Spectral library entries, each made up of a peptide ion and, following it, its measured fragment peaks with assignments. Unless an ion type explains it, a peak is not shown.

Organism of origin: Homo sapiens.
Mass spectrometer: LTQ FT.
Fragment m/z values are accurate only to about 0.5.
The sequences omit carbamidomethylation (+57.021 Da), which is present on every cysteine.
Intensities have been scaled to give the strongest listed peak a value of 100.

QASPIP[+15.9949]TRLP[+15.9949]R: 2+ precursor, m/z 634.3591
[288.22 8] y2 / [401.39 16] y3 / [469.25 22] a5 / [540.35 7] y4-NH3 / [610.38 10] b6 / [625.46 14] prec-H2O 2+ /
[658.60 14] y5 / [771.51 100] y6 / [772.57 5] y6 13C / [980.75 15] b9 / [1076.75 6] b10-NH3 / [1093.64 18] b10 /
[1094.45 2] b10 13C
Probability correct: 95%

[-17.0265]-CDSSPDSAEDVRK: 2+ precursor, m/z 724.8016
[303.33 9] y2 / [402.20 56] y3 / [415.15 28] b4-H2O / [416.13 4] b4-H2O 13C / [433.20 11] b4 / [508.77 69] y9 2+ /
[517.33 39] y4 / [518.38 5] y4 13C / [552.50 19] y10 2+ / [595.64 100] y11 2+ / [627.22 3] b6-H2O / [628.28 5] y5-H2O /
[646.24 19] y5 / [715.92 88] prec-H2O 2+ / [717.27 16] y6 / [732.22 7] b7 / [785.26 8] b8-H2O / [786.30 9] y7-H2O /
[804.36 91] y7 / [805.47 31] y7 13C / [914.25 3] b9-H2O / [919.41 10] y8 / [920.29 6] y8 13C / [998.50 3] y9-H2O /
[1016.50 36] y9 / [1017.43 20] y9 13C / [1302.36 11] b12 / [1303.49 6] b12 13C
Probability correct: 99%